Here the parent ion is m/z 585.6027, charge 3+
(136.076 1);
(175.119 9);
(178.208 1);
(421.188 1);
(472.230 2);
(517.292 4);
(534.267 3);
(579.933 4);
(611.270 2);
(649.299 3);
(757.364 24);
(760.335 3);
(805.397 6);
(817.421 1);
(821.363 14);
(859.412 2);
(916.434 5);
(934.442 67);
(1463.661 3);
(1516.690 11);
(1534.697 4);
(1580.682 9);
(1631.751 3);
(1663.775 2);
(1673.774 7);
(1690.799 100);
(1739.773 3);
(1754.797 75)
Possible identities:
1. RAPM(ox)YADERDLMDR | 99%
Modifications: oxidation on M4
Theoretical neutral mass: 1753.7876 Da
Matched intensity: 66%
Cleavages seen: 7 of 13
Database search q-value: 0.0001
Source protein: RNA-binding protein 4.1-like isoform X1 (LOC113504925, A0A7E5WR67)
Organism: Trichoplusia ni
Precursor neutral mass: 1753.786 Da
Fragment assignments:
(136.076 1) (imm Y);
(175.119 9) (y1);
(178.208 1) (?);
(421.188 1) (y3);
(472.230 2) (b4);
(517.292 4) (?);
(534.267 3) (y4);
(579.933 4) (precursor-NH3(3+));
(611.270 2) (b10(2+));
(649.299 3) (y5);
(757.364 24) (b7-CH4SO);
(760.335 3) (?);
(805.397 6) (y6);
(817.421 1) (?);
(821.363 14) (b7);
(859.412 2) (?);
(916.434 5) (y7-H2O);
(934.442 67) (y7);
(1463.661 3) (y12-CH4SO);
(1516.690 11) (b13-CH4SO);
(1534.697 4) (y13-CH4SO);
(1580.682 9) (b13);
(1631.751 3) (?);
(1663.775 2) (?);
(1673.774 7) (?);
(1690.799 100) (?);
(1739.773 3) (?);
(1754.797 75) (precursor)

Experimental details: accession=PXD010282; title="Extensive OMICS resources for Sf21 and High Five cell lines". Species in the dataset: Spodoptera frugiperda and Trichoplusia ni. Enzyme used for proteolysis: trypsin. Fragment m/z values are singly charged equivalents where a charge could be assigned, and as recorded otherwise.